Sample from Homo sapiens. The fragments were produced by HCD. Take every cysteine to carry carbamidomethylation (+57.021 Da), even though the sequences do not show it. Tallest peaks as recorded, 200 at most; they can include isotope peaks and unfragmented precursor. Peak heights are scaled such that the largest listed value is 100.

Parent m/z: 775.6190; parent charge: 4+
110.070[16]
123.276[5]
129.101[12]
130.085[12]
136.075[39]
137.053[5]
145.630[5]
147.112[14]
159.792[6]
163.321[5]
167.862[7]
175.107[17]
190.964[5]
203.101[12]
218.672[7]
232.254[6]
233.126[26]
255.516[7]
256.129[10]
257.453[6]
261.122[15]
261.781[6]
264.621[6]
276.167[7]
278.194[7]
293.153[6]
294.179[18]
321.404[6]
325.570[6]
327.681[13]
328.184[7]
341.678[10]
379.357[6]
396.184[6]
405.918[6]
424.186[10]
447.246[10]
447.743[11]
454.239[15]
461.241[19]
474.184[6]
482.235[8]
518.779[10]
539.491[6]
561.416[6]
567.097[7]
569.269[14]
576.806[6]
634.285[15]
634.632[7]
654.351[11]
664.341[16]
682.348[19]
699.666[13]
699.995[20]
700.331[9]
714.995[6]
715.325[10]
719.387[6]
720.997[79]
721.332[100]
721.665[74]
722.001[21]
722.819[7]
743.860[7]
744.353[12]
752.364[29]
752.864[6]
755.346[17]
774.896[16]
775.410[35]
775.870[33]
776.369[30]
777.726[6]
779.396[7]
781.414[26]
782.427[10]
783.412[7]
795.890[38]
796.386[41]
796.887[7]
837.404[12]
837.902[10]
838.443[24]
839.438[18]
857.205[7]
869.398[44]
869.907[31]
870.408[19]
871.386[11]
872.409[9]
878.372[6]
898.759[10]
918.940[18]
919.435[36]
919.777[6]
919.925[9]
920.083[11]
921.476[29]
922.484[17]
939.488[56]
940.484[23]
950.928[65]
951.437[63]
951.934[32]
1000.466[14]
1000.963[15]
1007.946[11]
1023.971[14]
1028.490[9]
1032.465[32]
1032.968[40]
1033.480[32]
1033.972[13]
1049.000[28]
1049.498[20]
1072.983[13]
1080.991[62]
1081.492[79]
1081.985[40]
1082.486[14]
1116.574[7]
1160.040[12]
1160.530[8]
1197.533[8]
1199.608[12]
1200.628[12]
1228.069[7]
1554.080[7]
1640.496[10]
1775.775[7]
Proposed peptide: TTAAHSLVGTPYYM[Oxidation]SPERIHENGYNFK 99%
Modified residues: oxidation on M14
Calculated monoisotopic mass: 3098.4556 Da
Backbone bonds with an ion: 15 of 26
Precursor neutral mass: 3098.447 Da
Ions assigned:
m/z 721.332: y_17 3+ iso1
m/z 720.997: y_17 3+
m/z 1081.492: y_17 2+ iso1
m/z 721.665: y_17 3+ iso2
m/z 950.928: y_15 2+
m/z 951.437: y_15 2+ iso1
m/z 1080.991: y_17 2+
m/z 939.488: b_10
m/z 869.398: y_14 2+
m/z 796.386: y_13 2+ iso1
m/z 1032.968: y_16 2+ iso1
m/z 1081.985: y_17 2+ iso2
m/z 136.075: immonium Y
m/z 795.890: y_13 2+
m/z 951.934: y_15 2+ iso2
m/z 1032.465: y_16 2+
m/z 869.907: y_14 2+ iso1
m/z 921.476: b_10-H2O
m/z 752.364: y_12 2+
m/z 233.126: int(PY-CO)
m/z 781.414: b_8
m/z 838.443: b_9
m/z 940.484: b_10 iso1
m/z 722.001: y_17 3+ iso3
m/z 682.348: b_7
m/z 461.241: b_10-H2O 2+
m/z 870.408: y_14 2+ iso2
m/z 294.179: y_2
m/z 175.107: a_2
m/z 755.346: b_14 2+
m/z 922.484: b_10-H2O iso1
m/z 110.070: immonium H
m/z 664.341: b_7-H2O
m/z 634.285: y_15 3+
m/z 261.122: int(PY)
m/z 1000.963: y_16-CH4SO 2+ iso1
m/z 454.239: a_5
m/z 1023.971: y_16-NH3 2+
m/z 1082.486: y_17 2+ iso3
m/z 147.112: y_1
m/z 1000.466: y_16-CH4SO 2+
m/z 569.269: b_6
m/z 1160.040: y_19 2+
m/z 129.101: y_1-H2O
m/z 1199.608: b_12
m/z 837.404: y_14-CH4SO 2+
m/z 130.085: y_1-NH3
m/z 203.101: b_2
m/z 871.386: y_7
m/z 654.351: a_7
m/z 256.129: b_3-H2O
m/z 837.902: y_14-CH4SO 2+ iso1
m/z 518.779: b_11 2+
m/z 424.186: int(PYY)
m/z 341.678: b_7 2+
m/z 482.235: b_5
m/z 796.887: y_13 2+ iso2
m/z 743.860: y_12-NH3 2+
m/z 1228.069: b_22-NH3 2+
m/z 752.864: y_12 2+ iso1